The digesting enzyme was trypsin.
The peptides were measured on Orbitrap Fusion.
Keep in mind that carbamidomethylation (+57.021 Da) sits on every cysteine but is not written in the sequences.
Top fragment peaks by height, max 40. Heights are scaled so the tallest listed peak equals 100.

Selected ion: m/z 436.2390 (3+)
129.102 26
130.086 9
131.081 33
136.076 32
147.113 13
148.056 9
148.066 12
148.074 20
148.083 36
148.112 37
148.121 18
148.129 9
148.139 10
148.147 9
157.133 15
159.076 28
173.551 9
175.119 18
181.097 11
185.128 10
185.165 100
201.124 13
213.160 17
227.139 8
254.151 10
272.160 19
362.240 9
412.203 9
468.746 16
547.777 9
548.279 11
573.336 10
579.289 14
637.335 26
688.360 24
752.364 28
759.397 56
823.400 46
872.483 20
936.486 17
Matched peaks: 129.102 is y1-H2O; 130.086 is y1-NH3; 147.113 is y1; 185.165 is a2; 213.160 is b2; 254.151 is int(ISA-H2O); 272.160 is int(ISA); 362.240 is y3; 412.203 is y7++; 468.746 is y8++; 547.777 is y10++; 548.279 is y10++ isotope; 573.336 is y5-CH4SO; 637.335 is y5; 688.360 is y6-CH4SO; 752.364 is y6; 759.397 is y7-CH4SO; 823.400 is y7; 872.483 is y8-CH4SO; 936.486 is y8
Assignment: VISALADM(+15.99)QSKK [0.99]
PTMs: oxidation on M8; Chemical formula: C55H99N15O19S; Error: -0.8 ppm; Matched intensity: 58%; Bond coverage: 7 of 11; Protein's organism: Homo sapiens; Neutral mass: 1305.695 Da